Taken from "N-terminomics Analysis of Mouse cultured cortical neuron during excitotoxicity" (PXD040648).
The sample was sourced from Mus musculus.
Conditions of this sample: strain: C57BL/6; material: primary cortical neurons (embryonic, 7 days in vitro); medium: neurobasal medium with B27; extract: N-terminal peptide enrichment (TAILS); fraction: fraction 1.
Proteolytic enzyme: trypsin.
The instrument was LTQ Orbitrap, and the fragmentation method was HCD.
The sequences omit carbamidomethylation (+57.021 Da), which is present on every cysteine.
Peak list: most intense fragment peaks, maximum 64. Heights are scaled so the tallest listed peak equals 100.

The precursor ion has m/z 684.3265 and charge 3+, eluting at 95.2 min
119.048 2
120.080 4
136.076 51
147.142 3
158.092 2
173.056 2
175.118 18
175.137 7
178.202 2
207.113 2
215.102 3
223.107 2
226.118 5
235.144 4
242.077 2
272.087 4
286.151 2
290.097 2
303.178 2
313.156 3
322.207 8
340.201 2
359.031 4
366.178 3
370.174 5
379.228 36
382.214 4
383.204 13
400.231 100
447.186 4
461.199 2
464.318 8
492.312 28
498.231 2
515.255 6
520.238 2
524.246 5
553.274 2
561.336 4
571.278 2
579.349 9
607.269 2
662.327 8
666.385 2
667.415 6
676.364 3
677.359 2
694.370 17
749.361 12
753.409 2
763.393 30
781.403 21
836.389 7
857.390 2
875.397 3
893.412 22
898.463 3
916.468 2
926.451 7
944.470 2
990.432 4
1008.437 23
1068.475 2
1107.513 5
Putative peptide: (me2+4)-AAFGISDSYVDGSSFDPQR
Chance of being right: 0.90
Other candidates: nothing close
Elemental formula: C90H127[2H]4N23O32
Theoretical neutral mass: 2049.9582 Da
Mass error: -0.2 ppm
Explained intensity: 89%
Bond coverage: 17 of 18
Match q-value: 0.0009
Protein: Serine/arginine repetitive matrix protein 2 (Srrm2, Q8BTI8)
Location: 137-155
Fragment matches: 120.080 = Imm-F | 136.076 = Imm-Y | 147.142 = a(2) | 158.092 = y(1)-17 | 173.056 = DG internal | 175.118 = y(1) | 175.137 = b(2) | 215.102 = VD internal | 226.118 = PQ internal | 272.087 = SDS-18 internal | 286.151 = y(2)-17 | 290.097 = SDS internal | 303.178 = y(2) | 322.207 = b(3) | 366.178 = y(6)-18(2+) | 379.228 = b(4) | 383.204 = y(3)-17 | 400.231 = y(3) | 447.186 = SFDP internal | 464.318 = a(5) | 492.312 = b(5) | 498.231 = y(4)-17 | 515.255 = y(4) | 561.336 = b(6)-18 | 579.349 = b(6) | 662.327 = y(5) | 676.364 = b(7)-18 | 694.370 = b(7) | 749.361 = y(6) | 753.409 = a(8) | 763.393 = b(8)-18 | 781.403 = b(8) | 836.389 = y(7) | 875.397 = y(8)-18 | 893.412 = y(8) | 916.468 = a(9) | 926.451 = b(9)-18 | 944.470 = b(9) | 990.432 = y(9)-18 | 1008.437 = y(9) | 1107.513 = y(10)